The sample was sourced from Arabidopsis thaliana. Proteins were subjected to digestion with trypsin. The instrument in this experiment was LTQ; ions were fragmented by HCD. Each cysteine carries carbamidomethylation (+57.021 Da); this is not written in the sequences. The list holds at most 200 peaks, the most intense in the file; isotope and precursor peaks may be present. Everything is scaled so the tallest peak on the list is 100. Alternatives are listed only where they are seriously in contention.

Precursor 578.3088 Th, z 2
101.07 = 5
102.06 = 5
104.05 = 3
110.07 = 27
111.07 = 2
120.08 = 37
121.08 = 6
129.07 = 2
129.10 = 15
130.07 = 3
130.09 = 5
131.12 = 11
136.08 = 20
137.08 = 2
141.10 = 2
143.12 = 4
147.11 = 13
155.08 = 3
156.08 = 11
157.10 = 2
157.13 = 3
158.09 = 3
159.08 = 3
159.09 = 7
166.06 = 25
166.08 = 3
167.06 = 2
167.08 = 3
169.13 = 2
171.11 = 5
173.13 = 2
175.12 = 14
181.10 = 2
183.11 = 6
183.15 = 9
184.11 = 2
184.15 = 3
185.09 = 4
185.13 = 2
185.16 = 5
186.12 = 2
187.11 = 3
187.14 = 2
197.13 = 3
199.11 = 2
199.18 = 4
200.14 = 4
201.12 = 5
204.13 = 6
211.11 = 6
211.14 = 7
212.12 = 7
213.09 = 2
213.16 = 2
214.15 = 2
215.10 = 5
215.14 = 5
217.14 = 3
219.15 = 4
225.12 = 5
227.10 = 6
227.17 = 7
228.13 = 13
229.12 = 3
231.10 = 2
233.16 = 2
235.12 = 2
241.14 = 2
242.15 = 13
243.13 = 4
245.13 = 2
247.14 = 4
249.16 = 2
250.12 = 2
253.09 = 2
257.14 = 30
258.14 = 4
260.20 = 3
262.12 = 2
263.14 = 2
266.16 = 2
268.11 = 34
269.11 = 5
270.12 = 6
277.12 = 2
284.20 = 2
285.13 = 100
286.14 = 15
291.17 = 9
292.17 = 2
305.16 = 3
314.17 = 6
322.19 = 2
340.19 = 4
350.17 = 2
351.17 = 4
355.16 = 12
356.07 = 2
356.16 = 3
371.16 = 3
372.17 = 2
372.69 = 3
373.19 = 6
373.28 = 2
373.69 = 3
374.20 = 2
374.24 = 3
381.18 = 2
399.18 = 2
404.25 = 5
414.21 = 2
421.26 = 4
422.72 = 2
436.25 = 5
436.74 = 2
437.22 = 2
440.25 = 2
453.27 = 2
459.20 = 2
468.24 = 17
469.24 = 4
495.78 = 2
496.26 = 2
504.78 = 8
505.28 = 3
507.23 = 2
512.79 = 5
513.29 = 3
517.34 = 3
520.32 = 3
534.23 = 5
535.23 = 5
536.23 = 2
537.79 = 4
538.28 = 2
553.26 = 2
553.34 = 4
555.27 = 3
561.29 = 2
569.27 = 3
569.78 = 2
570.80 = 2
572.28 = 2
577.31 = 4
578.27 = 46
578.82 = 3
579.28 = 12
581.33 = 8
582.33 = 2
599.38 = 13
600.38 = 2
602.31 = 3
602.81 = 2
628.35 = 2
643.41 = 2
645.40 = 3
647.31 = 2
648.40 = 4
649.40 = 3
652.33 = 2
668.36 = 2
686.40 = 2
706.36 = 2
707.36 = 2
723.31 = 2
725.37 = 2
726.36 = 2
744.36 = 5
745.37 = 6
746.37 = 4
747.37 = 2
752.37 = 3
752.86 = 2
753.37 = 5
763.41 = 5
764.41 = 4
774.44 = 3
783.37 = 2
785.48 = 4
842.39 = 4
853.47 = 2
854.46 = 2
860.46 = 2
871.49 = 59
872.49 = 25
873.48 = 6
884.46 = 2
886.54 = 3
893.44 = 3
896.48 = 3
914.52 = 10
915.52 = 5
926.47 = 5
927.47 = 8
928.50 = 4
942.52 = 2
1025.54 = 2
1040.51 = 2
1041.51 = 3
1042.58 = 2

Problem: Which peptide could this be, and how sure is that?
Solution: FHPEQLISGK
Match confidence: 0.99

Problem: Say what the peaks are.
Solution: 101.07 = imm Q | 102.06 = imm E | 110.07 = imm H | 111.07 = imm H 13C | 120.08 = imm F | 121.08 = imm F 13C | 129.10 = y(1)-18 | 130.09 = y(1)-17 | 147.11 = y(1) | 173.13 = internal IS-28 | 183.11 = internal IS-18 | 186.12 = y(2)-18 | 187.11 = y(2)-17 | 199.11 = internal PE-28 | 199.18 = internal LI-28 | 201.12 = internal IS | 204.13 = y(2) | 214.15 = internal QL-28 | 227.10 = internal PE | 227.17 = internal LI | 235.12 = internal HP | 242.15 = internal QL | 257.14 = a(2) | 258.14 = internal ISG | 285.13 = b(2) | 286.14 = b(2) 13C | 291.17 = y(3) | 292.17 = y(3) 13C | 355.16 = internal PEQ | 356.16 = internal PEQ 13C | 404.25 = y(4) | 468.24 = internal PEQL | 469.24 = internal PEQL 13C | 496.26 = y(9)-17^2+ | 504.78 = y(9)^2+ | 505.28 = y(9)^2+ 13C | 517.34 = y(5) | 581.33 = internal PEQLI | 582.33 = internal PEQLI 13C | 668.36 = internal PEQLIS | 752.37 = b(6) | 774.44 = y(7) | 853.47 = y(8)-18 | 854.46 = y(8)-17 | 871.49 = y(8) | 872.49 = y(8) 13C | 873.48 = y(8) 13C2